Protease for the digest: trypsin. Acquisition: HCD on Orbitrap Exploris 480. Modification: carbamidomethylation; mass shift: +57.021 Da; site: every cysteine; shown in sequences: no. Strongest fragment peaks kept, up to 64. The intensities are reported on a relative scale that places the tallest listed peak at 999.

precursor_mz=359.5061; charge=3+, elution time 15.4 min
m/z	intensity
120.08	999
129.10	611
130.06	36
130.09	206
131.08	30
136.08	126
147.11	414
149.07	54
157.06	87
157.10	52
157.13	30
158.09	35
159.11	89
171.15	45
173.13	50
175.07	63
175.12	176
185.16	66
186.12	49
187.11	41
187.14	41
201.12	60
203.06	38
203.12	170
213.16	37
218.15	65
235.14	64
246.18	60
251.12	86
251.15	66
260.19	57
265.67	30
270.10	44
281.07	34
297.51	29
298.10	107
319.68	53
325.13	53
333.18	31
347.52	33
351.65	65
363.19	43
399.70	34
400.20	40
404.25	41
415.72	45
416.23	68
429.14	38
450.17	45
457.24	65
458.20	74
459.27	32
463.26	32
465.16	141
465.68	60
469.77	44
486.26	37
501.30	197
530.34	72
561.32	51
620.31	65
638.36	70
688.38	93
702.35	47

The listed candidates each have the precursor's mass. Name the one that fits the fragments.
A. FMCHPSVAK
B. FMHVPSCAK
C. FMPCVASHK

Option A. The number of matched b and y ions is 9 for A, 3 for B and 2 for C.

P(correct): 99%
Peak identities: 120.08 [Imm-F]; 129.10 [y1-H2O]; 130.09 [y1-NH3]; 147.11 [y1]; 159.11 [y3++]; 187.11 [int(SV)]; 201.12 [y2-NH3]; 218.15 [y2]; 251.12 [a2]; 251.15 [y5++]; 270.10 [int(CH-CO)]; 298.10 [int(CH)]; 319.68 [y6++]; 399.70 [y7++]; 404.25 [y4]; 429.14 [int(MCH)]; 501.30 [y5]; 638.36 [y6]